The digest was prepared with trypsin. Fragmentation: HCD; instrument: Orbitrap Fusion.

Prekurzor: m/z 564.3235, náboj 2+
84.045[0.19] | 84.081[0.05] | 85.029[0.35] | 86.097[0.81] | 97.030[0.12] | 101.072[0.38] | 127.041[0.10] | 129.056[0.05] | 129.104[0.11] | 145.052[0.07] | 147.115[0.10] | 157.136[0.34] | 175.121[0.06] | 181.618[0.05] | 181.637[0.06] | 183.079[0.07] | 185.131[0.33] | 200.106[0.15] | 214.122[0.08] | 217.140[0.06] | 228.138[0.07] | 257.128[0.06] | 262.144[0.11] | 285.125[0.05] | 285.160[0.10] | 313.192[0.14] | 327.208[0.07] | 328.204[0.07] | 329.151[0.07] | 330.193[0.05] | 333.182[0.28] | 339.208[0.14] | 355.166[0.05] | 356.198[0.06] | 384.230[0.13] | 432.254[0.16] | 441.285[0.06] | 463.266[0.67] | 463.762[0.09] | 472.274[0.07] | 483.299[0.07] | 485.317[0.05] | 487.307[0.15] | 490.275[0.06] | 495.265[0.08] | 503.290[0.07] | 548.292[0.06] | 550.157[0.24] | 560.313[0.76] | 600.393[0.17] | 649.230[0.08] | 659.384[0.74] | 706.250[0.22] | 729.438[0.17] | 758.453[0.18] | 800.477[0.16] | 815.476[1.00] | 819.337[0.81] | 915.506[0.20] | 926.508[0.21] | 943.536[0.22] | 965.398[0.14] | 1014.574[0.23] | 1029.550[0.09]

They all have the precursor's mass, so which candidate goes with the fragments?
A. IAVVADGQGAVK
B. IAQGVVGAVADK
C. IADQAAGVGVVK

Choose B, IAQGVVGAVADK.

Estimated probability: 99%
Explained peaks: 84.045 imm Q-NH3 | 84.081 imm K-NH3 | 86.097 imm L/I | 101.072 imm Q | 129.104 y1-H2O | 147.115 y1 | 157.136 a2 | 185.131 b2 | 200.106 internal AQ | 228.138 internal VGA | 257.128 internal AQG | 262.144 y2 | 285.160 internal QGV | 313.192 b3 | 327.208 internal VVGA | 330.193 y7(2+) | 333.182 y3 | 356.198 internal AQGV | 384.230 internal QGVV | 432.254 y4 | 463.266 y10-H2O(2+) | 463.762 y10-NH3(2+) | 472.274 y10(2+) | 503.290 y5 | 560.313 y6 | 659.384 y7 | 758.453 y8 | 815.476 y9 | 926.508 y10-NH3 | 943.536 y10 | 1014.574 y11
Apparently also in the isolation window: VNDAEIALQR, 2+, precursor 564.80. Ions: 175.121 y1 | 214.122 b2 | 329.151 b3 | 487.307 y4 | 600.393 y5 | 729.438 y6 | 800.477 y7 | 915.506 y8 | 1029.550 y9